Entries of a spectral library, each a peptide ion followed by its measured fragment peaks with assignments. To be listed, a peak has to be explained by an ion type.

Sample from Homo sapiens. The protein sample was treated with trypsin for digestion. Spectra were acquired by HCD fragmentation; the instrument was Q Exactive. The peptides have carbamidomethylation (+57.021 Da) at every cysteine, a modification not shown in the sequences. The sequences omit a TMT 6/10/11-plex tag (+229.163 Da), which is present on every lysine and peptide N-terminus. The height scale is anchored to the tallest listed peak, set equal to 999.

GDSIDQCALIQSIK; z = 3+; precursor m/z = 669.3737
    101.072; 158 [immonium Q]
    133.044; 224 [immonium C(cam)]
    230.171; 285 [intact tag]
    232.075; 56 [int. CA]
    242.151; 62 [int. IQ]
    244.093; 247 [int. DQ]
    343.724; 141 [y4-H2O^2]
    345.159; 48 [int. CAL]
    376.276; 999 [y1]
    402.220; 138 [b2]
    489.253; 291 [b3]
    489.360; 460 [y2]
    558.380; 48 [y3-H2O]
    574.340; 134 [a4]
    576.392; 912 [y3]
    584.326; 71 [b4-H2O]
    602.336; 803 [b4]
    686.438; 155 [y4-H2O]
    687.427; 344 [y4-NH3]
    704.451; 823 [y4]
    717.363; 867 [b5]
    817.540; 338 [y5]
    845.422; 388 [b6]
    930.625; 84 [y6]
    977.456; 120 [a7]
    1005.457; 277 [b7]
    1048.495; 121 [a8]
    1076.490; 533 [b8]
    1161.575; 61 [a9]
    1189.576; 269 [b9]
Match confidence: 99%